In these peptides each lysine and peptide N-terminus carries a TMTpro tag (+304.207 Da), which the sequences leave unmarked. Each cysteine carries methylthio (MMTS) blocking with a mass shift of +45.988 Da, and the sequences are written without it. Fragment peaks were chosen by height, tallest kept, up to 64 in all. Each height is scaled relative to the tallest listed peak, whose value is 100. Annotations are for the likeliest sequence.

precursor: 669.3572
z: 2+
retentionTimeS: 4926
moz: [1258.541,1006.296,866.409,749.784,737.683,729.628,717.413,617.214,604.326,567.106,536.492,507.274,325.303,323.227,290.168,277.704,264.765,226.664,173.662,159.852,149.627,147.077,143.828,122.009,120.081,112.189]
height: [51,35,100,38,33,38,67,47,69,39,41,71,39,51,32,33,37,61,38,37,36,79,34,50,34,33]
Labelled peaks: 147.077: y1, 507.274: b2, 604.326: b3, 717.413: b4, 866.409: b5
Putative peptide: SDPLCVLLQ
Probability correct: 98%
Not ruled out: none close
Elemental formula: C52[13C]7H101N11[15N]2O17S2 | Calculated mass: 1336.7055 Da | Precursor mass error: -4.2 ppm | Stretches of unproven order: S1-D2, V6-L8

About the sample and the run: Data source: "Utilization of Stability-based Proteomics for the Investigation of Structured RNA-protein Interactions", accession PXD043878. The sample derives from Homo sapiens. Experimental condition: strain: LNCaP; material: nuclear lysate. Digest: trypsin. Measured on Orbitrap Exploris 480 (HCD).